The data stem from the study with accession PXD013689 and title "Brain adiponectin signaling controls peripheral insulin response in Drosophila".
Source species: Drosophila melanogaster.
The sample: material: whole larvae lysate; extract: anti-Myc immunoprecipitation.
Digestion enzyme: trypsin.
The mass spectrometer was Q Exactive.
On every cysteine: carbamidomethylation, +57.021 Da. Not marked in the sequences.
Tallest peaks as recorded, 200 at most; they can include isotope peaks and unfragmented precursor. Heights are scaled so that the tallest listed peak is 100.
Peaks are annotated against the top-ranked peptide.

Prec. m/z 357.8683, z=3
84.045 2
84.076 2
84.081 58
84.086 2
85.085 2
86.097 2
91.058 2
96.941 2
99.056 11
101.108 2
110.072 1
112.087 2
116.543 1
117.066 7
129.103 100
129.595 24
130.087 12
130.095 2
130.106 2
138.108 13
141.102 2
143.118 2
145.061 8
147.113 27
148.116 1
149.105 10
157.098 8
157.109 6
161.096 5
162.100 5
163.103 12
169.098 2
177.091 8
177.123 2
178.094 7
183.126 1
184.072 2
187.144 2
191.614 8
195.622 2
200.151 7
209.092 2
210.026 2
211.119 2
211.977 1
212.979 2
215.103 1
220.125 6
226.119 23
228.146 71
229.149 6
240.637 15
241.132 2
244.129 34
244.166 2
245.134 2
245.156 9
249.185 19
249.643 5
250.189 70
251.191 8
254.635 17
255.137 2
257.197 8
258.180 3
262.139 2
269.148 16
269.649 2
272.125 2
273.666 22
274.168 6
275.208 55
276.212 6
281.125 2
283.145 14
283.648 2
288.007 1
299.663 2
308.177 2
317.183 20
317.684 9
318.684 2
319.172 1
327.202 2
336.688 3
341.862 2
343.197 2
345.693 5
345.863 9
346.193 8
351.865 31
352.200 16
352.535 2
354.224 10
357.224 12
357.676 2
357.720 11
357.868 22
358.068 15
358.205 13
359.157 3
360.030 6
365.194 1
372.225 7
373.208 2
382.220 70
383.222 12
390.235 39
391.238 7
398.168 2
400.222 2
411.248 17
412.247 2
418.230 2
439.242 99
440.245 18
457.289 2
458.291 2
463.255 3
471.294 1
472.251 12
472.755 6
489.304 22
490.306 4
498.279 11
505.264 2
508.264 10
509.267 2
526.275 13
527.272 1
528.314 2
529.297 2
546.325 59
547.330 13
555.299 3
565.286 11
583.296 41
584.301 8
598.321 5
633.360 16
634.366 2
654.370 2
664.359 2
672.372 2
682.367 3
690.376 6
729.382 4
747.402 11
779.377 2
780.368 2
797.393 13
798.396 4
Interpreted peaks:
y1: 147.113
y2: 275.208
y2(2+): 138.108
y3: 390.235
y3(2+): 195.622
y4: 489.304
y4(2+): 245.156
y5: 546.325
y5(2+): 273.666
y6: 633.360
y6(2+): 317.183
y7: 690.376
y7(2+): 345.693
y8: 747.402
b2: 228.146
b3(2+): 163.103
b4: 382.220
b4(2+): 191.614
b5: 439.242
b5(2+): 220.125
b6: 526.275
b7: 583.296
b8: 682.367
b9: 797.393
y1-H2O: 129.103
y1-NH3: 130.087
y2-H2O: 257.197
y2-NH3: 258.180
y2-NH3(2+): 129.595
y3-H2O: 372.225
y3-NH3: 373.208
y4-H2O: 471.294
y5-H2O: 528.314
y5-NH3: 529.297
y7-H2O: 672.372
y7-H2O(2+): 336.688
b2-NH3: 211.119
b4-NH3: 365.194
b6-H2O: 508.264
b6-H2O(2+): 254.635
b7-H2O: 565.286
b7-H2O(2+): 283.145
b8-H2O: 664.359
b9-H2O: 779.377
b9-NH3: 780.368
a2: 200.151
a4: 354.224
a5: 411.248
a6: 498.279
a7: 555.299
a8: 654.370
prec-H2O(3+): 351.865
prec(3+): 357.868
internal-GS-CO: 117.066
internal-AP-CO: 141.102
internal-GS: 145.061
internal-GV: 157.098
internal-AP: 169.098
internal-VD: 215.103
internal-APG: 226.119
internal-DK: 244.129
internal-GVD: 272.125
internal-VDK: 343.197
internal-SGVD: 359.157
internal-GVDK: 400.222
imm. K-NH3: 84.081
imm. K: 101.108
imm. R-NH3: 112.087
imm. K-NH3 isotope: 85.085
y2-NH3(2+) isotope: 130.095
y1 isotope: 148.116
b2 isotope: 229.149
internal-DK isotope: 245.134
b6-H2O(2+) isotope: 255.137
y5(2+) isotope: 274.168
y2 isotope: 276.212
b7-H2O(2+) isotope: 283.648
y6(2+) isotope: 317.684
prec-H2O(3+) isotope: 352.200
prec-H2O(3+) 2nd isotope: 352.535
prec(3+) isotope: 358.205
b4 isotope: 383.222
y3 isotope: 391.238
a5 isotope: 412.247
b5 isotope: 440.245
y4 isotope: 490.306
b6-H2O isotope: 509.267
y5 isotope: 547.330
b7 isotope: 584.301
y6 isotope: 634.366
b9 isotope: 798.396
Peptide: RAPGGSGVDKK, probability 99%
Modifications: none
Matched intensity: 79%
Bond coverage: 9 of 10
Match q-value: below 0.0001
Precursor neutral mass: 1070.583 Da
Order taken from the database: R1-A2